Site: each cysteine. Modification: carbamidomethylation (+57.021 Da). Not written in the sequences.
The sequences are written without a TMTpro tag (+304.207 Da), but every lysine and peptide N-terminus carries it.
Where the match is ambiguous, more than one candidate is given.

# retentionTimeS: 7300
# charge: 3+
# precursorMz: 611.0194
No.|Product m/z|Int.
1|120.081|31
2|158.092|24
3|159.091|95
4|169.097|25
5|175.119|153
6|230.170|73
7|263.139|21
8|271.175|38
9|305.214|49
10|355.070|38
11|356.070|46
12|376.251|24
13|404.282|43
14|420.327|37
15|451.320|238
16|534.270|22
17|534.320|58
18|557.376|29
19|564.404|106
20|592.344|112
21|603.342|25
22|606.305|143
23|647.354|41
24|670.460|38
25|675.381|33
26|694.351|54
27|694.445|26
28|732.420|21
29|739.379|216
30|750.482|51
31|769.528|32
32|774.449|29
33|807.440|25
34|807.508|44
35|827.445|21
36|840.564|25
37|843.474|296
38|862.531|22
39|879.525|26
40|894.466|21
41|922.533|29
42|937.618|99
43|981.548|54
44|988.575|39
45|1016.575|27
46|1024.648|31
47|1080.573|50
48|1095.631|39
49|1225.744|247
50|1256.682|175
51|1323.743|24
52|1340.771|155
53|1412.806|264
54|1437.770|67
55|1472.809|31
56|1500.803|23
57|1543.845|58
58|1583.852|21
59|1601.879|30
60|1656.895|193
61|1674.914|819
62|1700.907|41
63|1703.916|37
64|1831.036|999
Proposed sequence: ADDLLRPVLDMLR
Probability: 99%
Other possibilities: none
Mods: only the fixed ones; Monoisotopic mass: 1830.0358 Da; Cleavages seen: 9 of 12; Protein match: A-kinase anchoring protein 17A (Akap17a, A0AAA9WW07); Taxon: Mus musculus; Order not fixed by the main ion series: L4-R6, P7-V8
Peak identities:
1831.036 parent
843.474 y7
1412.806 b10
1225.744 y10
1340.771 y11
175.119 y1
606.305 b3
1543.845 b11
305.214 whole tag
647.354 y5
988.575 b6
1095.631 y9-NH3
271.175 y2-NH3
158.092 y1-NH3
376.251 b1
1323.743 y11-NH3
534.270 y4

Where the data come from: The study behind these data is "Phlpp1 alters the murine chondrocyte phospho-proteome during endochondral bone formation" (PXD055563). Sample from Mus musculus. Experimental condition: material: chondrocytes; extract: total protein (unenriched); fraction: 09. Digested with trypsin. MS/MS acquired on Orbitrap Fusion Lumos.